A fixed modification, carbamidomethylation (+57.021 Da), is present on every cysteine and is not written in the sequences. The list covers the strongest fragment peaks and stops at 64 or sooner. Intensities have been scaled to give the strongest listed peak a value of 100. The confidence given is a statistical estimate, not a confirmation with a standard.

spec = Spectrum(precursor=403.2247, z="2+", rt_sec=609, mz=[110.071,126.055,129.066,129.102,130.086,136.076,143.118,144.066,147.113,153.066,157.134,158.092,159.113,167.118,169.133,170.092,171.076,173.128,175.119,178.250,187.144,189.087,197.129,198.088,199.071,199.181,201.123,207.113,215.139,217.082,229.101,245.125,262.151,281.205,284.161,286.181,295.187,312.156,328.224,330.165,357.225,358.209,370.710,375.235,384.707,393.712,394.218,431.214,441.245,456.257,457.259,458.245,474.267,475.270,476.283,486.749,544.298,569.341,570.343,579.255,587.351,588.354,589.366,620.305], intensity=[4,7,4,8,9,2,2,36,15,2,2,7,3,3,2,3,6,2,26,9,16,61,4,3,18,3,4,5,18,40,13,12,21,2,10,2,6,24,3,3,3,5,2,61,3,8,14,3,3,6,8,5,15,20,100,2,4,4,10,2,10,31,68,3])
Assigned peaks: 129.10 = y1-H2O, 130.09 = y1-NH3, 147.11 = y1, 187.14 = int TI-CO, 189.09 = a2, 197.13 = int TI-H2O, 199.07 = b2-H2O, 215.14 = int TI, 217.08 = b2, 286.18 = y5-H2O 2+, 295.19 = y5 2+, 312.16 = b3-H2O, 330.17 = b3, 394.22 = precursor-H2O 2+, 476.28 = y4, 589.37 = y5
Peptide call: DTINKSK
Reliability: about even, 40%

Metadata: Sampled organism(s): Homo sapiens. Peptides were produced with trypsin as the protease. Run on Orbitrap Fusion Lumos, fragmented with HCD.